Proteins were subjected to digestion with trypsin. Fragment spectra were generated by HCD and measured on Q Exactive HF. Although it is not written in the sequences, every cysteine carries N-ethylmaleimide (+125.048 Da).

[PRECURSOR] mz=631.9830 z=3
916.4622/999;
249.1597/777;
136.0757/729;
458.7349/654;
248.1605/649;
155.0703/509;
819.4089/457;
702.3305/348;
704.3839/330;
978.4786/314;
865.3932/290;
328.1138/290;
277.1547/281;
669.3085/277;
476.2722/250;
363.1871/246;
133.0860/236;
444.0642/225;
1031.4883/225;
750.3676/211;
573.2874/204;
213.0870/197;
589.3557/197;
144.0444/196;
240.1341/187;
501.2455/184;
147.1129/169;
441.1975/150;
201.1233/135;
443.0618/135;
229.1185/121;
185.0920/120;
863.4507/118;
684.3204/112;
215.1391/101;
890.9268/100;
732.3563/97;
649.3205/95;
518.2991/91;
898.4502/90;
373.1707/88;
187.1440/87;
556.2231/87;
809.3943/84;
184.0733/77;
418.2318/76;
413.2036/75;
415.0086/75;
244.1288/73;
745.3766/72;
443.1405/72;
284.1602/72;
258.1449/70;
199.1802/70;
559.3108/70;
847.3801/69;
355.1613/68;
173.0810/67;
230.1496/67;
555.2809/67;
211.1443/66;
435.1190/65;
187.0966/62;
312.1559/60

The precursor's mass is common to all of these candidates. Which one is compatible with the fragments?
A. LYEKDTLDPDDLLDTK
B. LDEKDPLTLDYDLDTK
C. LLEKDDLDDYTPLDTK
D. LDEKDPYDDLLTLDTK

Candidate A: LYEKDTLDPDDLLDTK.

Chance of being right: 0.99
What each peak is: 147.11: y1, 248.16: y2, 363.19: y3, 476.27: y4, 589.36: y5, 704.38: y6, 819.41: y7, 916.46: y8, 458.73: y8^2, 1031.49: y9, 809.39: y14^2, 890.93: y15^2, 277.15: b2, 649.32: b5, 750.37: b6, 863.45: b7, 978.48: b8, 230.15: y2-18, 898.45: y8-18, 732.36: b6-18, 249.16: a2, 185.09: int. DP-28, 187.14: int. TL-28, 201.12: int. LD-28, 213.09: int. DP, 215.14: int. TL, 229.12: int. LD, 240.13: int. EK-18, 244.13: int. KD, 258.14: int. EK, 328.11: int. DPD, 355.16: int. EKD-18, 373.17: int. EKD, 441.20: int. LDPD, 443.14: int. DPDD, 669.31: int. PDDLLD, 136.08: imm Y